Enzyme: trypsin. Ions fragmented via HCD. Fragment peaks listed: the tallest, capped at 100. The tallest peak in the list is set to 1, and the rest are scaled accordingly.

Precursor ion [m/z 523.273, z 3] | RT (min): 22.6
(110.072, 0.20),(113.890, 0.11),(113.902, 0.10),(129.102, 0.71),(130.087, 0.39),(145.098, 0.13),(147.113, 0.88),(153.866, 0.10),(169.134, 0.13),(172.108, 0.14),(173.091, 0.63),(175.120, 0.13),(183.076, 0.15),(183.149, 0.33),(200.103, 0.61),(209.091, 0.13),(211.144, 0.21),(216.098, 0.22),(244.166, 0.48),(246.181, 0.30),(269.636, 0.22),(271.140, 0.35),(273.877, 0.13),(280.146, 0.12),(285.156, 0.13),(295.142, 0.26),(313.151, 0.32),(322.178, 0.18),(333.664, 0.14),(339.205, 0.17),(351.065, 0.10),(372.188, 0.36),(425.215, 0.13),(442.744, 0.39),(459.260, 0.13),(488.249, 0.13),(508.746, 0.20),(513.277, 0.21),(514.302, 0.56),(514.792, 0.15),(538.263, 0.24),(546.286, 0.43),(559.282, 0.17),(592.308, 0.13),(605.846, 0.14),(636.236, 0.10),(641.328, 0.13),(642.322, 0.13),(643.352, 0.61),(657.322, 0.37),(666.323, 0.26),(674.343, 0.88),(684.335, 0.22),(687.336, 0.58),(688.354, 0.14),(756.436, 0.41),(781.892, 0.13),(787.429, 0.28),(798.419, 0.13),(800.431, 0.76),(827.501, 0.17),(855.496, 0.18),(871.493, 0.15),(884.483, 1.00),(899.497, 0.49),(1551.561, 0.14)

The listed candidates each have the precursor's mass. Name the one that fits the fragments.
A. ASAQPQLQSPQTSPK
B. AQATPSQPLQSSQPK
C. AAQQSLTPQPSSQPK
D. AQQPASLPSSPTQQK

B = AQATPSQPLQSSQPK. Matches among the b and y ions: 2 for A, 12 for B, 7 for C and 4 for D.

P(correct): 99%
Annotated peaks:
129.102 y1-H2O
130.087 y1-NH3
145.098 internal AT-CO
147.113 y1
172.108 a2
173.091 internal AT
183.076 b2-NH3
183.149 internal PL-CO
200.103 b2
211.144 internal PL
216.098 internal SQ
244.166 y2
271.140 b3
295.142 internal PSQ-H2O
313.151 internal PSQ
339.205 internal QPL
372.188 b4
442.744 y8++
459.260 y4
538.263 b6-H2O
546.286 y5
641.328 internal PLQSSQ
657.322 y6-NH3
666.323 b7-H2O
674.343 y6
684.335 b7
787.429 y7
884.483 y8